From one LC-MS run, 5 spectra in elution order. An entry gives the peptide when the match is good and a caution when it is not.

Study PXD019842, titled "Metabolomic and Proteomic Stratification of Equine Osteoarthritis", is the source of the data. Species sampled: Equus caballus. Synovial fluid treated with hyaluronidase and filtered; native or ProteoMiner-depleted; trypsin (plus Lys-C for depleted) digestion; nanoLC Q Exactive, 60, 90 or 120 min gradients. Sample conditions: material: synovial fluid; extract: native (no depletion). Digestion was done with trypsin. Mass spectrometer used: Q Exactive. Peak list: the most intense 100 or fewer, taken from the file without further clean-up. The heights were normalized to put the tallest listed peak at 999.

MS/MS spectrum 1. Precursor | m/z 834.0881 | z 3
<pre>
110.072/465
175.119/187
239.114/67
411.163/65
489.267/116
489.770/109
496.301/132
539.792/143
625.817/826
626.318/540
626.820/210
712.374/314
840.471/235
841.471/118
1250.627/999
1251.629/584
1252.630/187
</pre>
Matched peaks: -
Assignment: unassigned

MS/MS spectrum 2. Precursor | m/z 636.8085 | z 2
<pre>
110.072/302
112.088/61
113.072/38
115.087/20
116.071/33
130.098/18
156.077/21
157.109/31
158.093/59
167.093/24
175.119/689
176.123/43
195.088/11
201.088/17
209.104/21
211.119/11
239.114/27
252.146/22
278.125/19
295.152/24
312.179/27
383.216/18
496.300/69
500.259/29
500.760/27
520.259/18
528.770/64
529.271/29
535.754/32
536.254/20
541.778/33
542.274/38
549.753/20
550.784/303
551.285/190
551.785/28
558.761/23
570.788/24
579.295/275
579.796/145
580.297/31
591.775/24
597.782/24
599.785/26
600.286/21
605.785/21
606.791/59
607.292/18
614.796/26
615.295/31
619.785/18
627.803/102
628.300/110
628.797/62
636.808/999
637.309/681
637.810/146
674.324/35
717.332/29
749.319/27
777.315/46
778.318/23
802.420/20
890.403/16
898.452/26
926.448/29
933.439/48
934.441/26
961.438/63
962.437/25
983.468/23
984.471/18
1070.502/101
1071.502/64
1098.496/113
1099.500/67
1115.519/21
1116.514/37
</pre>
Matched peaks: -
Assignment: no reliable match

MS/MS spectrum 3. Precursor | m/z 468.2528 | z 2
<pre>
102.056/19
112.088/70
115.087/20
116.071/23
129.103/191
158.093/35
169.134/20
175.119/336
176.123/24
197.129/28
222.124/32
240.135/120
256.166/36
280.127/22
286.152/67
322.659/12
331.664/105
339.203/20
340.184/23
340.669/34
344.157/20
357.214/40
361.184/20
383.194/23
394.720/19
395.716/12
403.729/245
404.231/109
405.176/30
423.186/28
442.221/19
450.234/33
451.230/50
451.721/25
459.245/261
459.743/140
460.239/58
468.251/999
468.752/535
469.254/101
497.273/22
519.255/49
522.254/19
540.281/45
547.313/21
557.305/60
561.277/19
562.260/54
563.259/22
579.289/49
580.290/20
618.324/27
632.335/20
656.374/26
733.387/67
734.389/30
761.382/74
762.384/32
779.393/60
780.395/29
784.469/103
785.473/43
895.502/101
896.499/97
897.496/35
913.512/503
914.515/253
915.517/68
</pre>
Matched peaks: 102.056 = imm. E, 112.088 = imm. R-NH3, 158.093 = y1-NH3, 175.119 = y1, 176.123 = y1 isotope, 280.127 = b2, 286.152 = y2-H2O, 344.157 = y3-NH3, 361.184 = y3, 383.194 = internal-PVGE, 459.245 = precursor-H2O++, 459.743 = precursor-H2O++ isotope, 468.251 = precursor++, 468.752 = precursor++ isotope, 469.254 = precursor++ 2nd isotope, 540.281 = y5-NH3, 557.305 = y5, 632.335 = b6, 656.374 = y6, 733.387 = a7, 734.389 = a7 isotope, 761.382 = b7, 762.384 = b7 isotope, 784.469 = y7, 785.473 = y7 isotope
Assignment: EKVPVGER plus a sodium ion in place of a proton (+21.982 Da), site not determined (prob. 90%)

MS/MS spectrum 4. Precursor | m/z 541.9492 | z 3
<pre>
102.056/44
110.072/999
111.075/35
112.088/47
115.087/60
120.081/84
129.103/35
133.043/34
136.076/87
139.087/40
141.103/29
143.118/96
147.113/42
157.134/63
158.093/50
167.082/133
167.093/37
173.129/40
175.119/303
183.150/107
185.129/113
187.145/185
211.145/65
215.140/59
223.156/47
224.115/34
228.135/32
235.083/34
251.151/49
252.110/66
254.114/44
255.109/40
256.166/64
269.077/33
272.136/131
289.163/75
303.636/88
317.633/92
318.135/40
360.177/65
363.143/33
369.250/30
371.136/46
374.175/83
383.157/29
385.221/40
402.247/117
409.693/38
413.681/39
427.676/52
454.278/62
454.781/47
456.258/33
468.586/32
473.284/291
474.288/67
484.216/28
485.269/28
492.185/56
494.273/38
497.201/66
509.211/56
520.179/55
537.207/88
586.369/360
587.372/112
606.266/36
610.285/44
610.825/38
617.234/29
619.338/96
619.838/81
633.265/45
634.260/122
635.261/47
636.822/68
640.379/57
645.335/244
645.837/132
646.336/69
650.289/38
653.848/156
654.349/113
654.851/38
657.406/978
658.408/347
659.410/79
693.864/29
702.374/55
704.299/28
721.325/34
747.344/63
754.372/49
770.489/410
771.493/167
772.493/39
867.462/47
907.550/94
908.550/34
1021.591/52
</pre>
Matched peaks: 102.056 = imm. E, 110.072 = imm. H, 111.075 = imm. H isotope, 112.088 = imm. R-NH3, 133.043 = imm. C(cam), 157.134 = internal-LA-CO, 158.093 = y1-NH3, 175.119 = y1, 185.129 = internal-LA, 223.156 = internal-HL-CO, 224.115 = internal-NH-CO, 228.135 = internal-LN, 251.151 = internal-HL, 252.110 = internal-NH, 256.166 = internal-ALA, 272.136 = y2-NH3, 289.163 = y2, 369.250 = internal-LALA, 385.221 = y3-NH3, 402.247 = y3, 427.676 = b7++, 454.278 = y8++, 454.781 = y8++ isotope, 456.258 = y4-NH3, 473.284 = y4, 474.288 = y4 isotope, 484.216 = b8++, 586.369 = y5, 587.372 = y5 isotope, 610.825 = y11-NH3++, 619.338 = y11++, 619.838 = y11++ isotope, 640.379 = y6-NH3, 657.406 = y6, 658.408 = y6 isotope, 659.410 = y6 2nd isotope, 770.489 = y7, 771.493 = y7 isotope, 772.493 = y7 2nd isotope, 907.550 = y8, 908.550 = y8 isotope, 1021.591 = y9
Assignment: LP[+15.9949]C[+57.0215]SENHLALALNR (prob. 70%); alternatively none of these (prob. 30%)

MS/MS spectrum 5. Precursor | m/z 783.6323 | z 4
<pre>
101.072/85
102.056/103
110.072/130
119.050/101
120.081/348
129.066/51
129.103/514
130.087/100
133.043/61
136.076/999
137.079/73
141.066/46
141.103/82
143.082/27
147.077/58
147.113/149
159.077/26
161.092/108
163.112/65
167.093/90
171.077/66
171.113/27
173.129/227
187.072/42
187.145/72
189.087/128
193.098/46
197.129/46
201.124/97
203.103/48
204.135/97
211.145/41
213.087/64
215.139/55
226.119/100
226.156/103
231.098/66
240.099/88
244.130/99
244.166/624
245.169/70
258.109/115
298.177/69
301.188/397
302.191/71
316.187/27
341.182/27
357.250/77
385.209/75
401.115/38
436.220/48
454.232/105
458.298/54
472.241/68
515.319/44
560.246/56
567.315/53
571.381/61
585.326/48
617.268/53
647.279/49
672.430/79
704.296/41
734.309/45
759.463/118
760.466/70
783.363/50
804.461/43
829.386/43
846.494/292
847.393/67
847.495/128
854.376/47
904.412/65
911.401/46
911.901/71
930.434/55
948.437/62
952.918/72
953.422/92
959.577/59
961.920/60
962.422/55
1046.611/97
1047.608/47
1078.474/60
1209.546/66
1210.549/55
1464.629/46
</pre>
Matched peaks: 101.072 = imm. Q, 110.072 = imm. H, 120.081 = imm. F, 129.103 = y1-H2O, 130.087 = y1-NH3, 136.076 = imm. Y, 137.079 = imm. Y isotope, 147.113 = y1, 161.092 = a2, 171.077 = b2-H2O, 173.129 = internal-SL-CO, 187.145 = internal-LT-CO, 189.087 = b2, 197.129 = internal-LT-H2O, 201.124 = internal-SL, 211.145 = internal-LP, 215.139 = internal-LT, 226.156 = y2-H2O, 244.130 = internal-KD, 244.166 = y2, 245.169 = y2 isotope, 258.109 = b3-H2O, 298.177 = internal-TLT-H2O, 316.187 = internal-TLT, 357.250 = y3, 458.298 = y4, 560.246 = b5, 571.381 = y5, 647.279 = b6, 672.430 = y6, 734.309 = b7, 759.463 = y7, 760.466 = y7 isotope, 829.386 = b8-H2O, 846.494 = y8, 847.393 = b8, 847.495 = y8 isotope, 854.376 = b15++, 911.401 = b16++, 911.901 = b16++ isotope, 930.434 = b9-H2O, 948.437 = b9, 952.918 = b17-H2O++, 953.422 = b17-H2O++ isotope, 959.577 = y9, 961.920 = b17++, 962.422 = b17++ isotope, 1046.611 = y10, 1047.608 = y10 isotope, 1464.629 = b13
Assignment: TSSFHSSLTE[+57.0215]QDSKDNTYSLSSTLTLPK (prob. 25%); alternatively TSSFHSSLTEQDSK[+57.0215]DNTYSLSSTLTLPK (prob. 20%); alternatively TSSFHSSLTEQD[+57.0215]SKDNTYSLSSTLTLPK (prob. 20%); alternatively TSSFHSSLTEQDSKD[+57.0215]NTYSLSSTLTLPK (prob. 10%); alternatively none of these (prob. 25%)
Localization is not certain.